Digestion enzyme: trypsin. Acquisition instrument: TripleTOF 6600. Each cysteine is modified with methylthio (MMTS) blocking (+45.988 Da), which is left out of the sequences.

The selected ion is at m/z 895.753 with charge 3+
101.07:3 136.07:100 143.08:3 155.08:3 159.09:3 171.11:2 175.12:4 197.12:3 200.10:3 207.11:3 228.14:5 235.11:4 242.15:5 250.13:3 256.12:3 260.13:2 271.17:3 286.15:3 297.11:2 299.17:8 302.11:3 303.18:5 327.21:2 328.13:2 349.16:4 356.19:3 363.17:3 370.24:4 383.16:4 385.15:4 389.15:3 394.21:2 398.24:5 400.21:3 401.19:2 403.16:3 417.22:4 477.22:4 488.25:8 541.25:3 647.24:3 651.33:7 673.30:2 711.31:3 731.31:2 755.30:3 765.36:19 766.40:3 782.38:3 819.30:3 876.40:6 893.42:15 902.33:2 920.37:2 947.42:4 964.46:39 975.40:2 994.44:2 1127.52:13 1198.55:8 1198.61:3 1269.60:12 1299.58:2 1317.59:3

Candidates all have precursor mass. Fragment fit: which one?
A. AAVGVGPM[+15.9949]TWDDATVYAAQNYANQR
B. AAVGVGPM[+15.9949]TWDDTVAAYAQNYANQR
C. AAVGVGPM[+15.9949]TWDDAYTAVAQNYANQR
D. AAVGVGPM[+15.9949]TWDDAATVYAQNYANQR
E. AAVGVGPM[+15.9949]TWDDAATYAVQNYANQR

It is B, AAVGVGPM[+15.9949]TWDDTVAAYAQNYANQR. A count of matched b and y ions gives 13 for A, 16 for B, 12 for C, 13 for D and 11 for E.

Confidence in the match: 98%
Peak annotations: 101.07 (Imm-Q), 136.07 (Imm-Y), 143.08 (b2), 155.08 (GP internal), 171.11 (AV internal), 175.12 (y1), 200.10 (AQ internal), 207.11 (AY-CO internal), 228.14 (AVG internal), 235.11 (AY internal), 242.15 (b3), 286.15 (y2-NH3), 299.17 (b4), 302.11 (WD internal), 303.18 (y2), 327.21 (AVGV internal), 363.17 (YAQ internal), 370.24 (a5), 385.15 (TWD-H2O internal), 398.24 (b5), 403.16 (TWD internal), 417.22 (y3), 488.25 (y4), 647.24 (PM[+15.9949]TWD internal), 651.33 (y5), 765.36 (y6), 782.38 (b9-H2O), 876.40 (y7-NH3), 893.42 (y7), 947.42 (y8-NH3), 964.46 (y8), 1127.52 (y9), 1198.55 (y10), 1269.60 (y11), 1299.58 (b13-H2O), 1317.59 (b13)